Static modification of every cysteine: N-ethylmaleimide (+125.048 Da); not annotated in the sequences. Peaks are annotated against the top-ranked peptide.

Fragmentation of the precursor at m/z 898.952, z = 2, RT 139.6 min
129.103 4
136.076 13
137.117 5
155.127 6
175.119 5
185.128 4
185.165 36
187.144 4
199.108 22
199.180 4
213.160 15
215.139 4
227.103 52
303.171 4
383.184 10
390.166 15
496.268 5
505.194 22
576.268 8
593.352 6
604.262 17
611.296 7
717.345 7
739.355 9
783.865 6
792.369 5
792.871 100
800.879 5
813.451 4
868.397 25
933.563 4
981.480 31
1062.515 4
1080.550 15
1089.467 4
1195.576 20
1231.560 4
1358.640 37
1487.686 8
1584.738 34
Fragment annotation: 136.076 immonium Y, 137.117 y1-H2O, 155.127 y1, 185.165 a2, 199.108 internal-PE-CO, 213.160 b2, 227.103 internal-PE, 383.184 y2, 390.166 internal-PEY, 496.268 y3, 505.194 internal-PEYD, 604.262 internal-PEYDV, 611.296 y4, 717.345 b6, 739.355 y5, 783.865 y12-H2O++, 792.871 y12++, 868.397 y6, 981.480 y7, 1080.550 y8, 1195.576 y9, 1358.640 y10, 1487.686 y11, 1584.738 y12
Matches:
1) VIPEYDVIEQDLCK(+8) (secure, 99%)
Mods: a heavy SILAC label on K14 | Molecular formula: C74[13C]6H125N15[15N]2O27S | Explained intensity: 88% | Cleavages seen: 12 of 13 | Protein: Terminal uridylyltransferase Tailor (Tailor, Q9VI58) | Protein positions: 236-249 | Measured neutral mass: 1795.889 Da | Order not fixed by the main ion series: V1-I2

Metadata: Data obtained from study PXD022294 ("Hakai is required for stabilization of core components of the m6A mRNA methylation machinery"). The specimen is from Drosophila melanogaster. Sample conditions: strain: S2R+; material: cells; silac mix: Hakai knockdown (heavy) vs lacZ control knockdown (light), forward. Cleaved with trypsin. Tandem mass spectra were obtained on Q Exactive Plus by means of HCD fragmentation.